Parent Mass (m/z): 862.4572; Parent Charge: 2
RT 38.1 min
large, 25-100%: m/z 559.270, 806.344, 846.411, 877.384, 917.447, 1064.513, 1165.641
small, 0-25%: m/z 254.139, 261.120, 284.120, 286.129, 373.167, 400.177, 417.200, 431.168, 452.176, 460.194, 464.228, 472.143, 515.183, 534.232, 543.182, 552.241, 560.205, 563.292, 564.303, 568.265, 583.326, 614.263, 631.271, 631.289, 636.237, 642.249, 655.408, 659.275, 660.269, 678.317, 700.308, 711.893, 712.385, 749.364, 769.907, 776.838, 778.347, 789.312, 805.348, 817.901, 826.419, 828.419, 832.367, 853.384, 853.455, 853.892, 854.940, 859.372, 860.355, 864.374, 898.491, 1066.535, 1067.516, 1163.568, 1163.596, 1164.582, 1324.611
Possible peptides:
- VSDEKPGIGGEPLLGQK - leaning, 75%
Neutral mass: 1722.900 Da
Fragment annotation:
655.408: y6
898.491: y9
1165.641: y12
583.326: y12(2+)
711.893: y14(2+)
431.168: b4
559.270: b5
826.419: b8
284.120: b3-H2O
853.455: prec-H2O(2+)

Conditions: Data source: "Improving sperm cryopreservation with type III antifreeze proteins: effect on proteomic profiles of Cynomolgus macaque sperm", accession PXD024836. Digest: trypsin. Spectra from timsTOF Pro.